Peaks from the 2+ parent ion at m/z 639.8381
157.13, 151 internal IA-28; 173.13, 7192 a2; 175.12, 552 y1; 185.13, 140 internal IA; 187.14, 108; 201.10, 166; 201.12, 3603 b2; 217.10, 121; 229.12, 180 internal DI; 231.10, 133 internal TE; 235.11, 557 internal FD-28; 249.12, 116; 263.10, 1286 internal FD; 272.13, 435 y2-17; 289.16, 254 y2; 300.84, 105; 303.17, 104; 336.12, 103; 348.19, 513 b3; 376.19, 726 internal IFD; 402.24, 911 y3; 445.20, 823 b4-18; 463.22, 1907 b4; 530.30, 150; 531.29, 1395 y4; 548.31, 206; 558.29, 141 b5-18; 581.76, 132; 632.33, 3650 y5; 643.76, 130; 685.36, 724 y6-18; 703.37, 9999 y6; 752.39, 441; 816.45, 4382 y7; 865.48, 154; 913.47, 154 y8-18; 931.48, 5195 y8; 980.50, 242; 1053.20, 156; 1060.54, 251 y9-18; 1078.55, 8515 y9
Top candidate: SIFDIATELNR [99%]
Mods: none
Theoretical neutral mass: 1277.6616 Da
Intensity explained: 96%
Bonds covered: 9 of 10
Species: Homo sapiens
Neutral mass: 1277.662 Da
Residues the ladder does not order: S1-I2

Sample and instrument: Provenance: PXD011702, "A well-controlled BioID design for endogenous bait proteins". Sample source (organism): Homo sapiens. Sample conditions: strain: HCT116; material: cells; treatment: doxorubicin and biotin; dose: doxorubicin 1 µM; biotin 50 µM; time: 24 h; medium: McCoy's 5A with dialyzed FBS; extract: streptavidin enrichment of biotinylated proteins. Digestion of the proteins employed trypsin. Data acquired on Q Exactive. The peak lists were processed by MaxQuant, which moves fragments of known charge to their 1+ m/z.